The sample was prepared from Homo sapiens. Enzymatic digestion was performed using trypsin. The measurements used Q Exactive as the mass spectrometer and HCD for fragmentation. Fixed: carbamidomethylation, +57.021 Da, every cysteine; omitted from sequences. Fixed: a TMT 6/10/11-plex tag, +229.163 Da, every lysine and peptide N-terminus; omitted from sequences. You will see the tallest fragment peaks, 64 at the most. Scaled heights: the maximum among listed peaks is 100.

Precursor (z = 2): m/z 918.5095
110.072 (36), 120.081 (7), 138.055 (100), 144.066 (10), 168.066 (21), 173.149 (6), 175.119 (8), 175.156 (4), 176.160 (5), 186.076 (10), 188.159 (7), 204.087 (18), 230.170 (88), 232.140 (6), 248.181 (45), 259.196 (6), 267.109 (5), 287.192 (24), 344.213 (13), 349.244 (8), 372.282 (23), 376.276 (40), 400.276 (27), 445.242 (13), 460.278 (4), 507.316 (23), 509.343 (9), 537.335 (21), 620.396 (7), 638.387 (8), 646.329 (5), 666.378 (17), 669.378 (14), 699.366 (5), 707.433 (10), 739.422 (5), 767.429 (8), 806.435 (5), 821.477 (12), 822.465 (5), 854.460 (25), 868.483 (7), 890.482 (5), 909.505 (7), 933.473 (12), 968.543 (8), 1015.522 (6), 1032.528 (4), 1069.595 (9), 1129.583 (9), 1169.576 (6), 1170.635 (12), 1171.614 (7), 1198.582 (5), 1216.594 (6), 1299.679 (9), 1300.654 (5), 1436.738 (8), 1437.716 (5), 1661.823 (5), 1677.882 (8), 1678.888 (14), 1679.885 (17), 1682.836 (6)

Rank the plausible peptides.
GIHETTFNSIMK, probability 0.99

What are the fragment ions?
ion	m/z
y1	376.276
y2	507.316
y3	620.396
y4	707.433
y5	821.477
y6	968.543
y7	1069.595
y8	1170.635
y9	1299.679
y10	1436.738
b1	287.192
b2	400.276
b3	537.335
b4	666.378
b5	767.429
b6	868.483
b8	1129.583
a1	259.196
a2	372.282
a3	509.343
a4	638.387
p-H2O²⁺	909.505
immonium H	110.072
immonium F	120.081
cleaved tag	230.170

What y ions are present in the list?
y1, y2, y3, y4, y5, y6, y7, y8, y9 and y10.

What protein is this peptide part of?
Actin, cytoplasmic 2 (ACTG1, P63261), residues 273 to 284 (other genes whose proteins hold it: 6).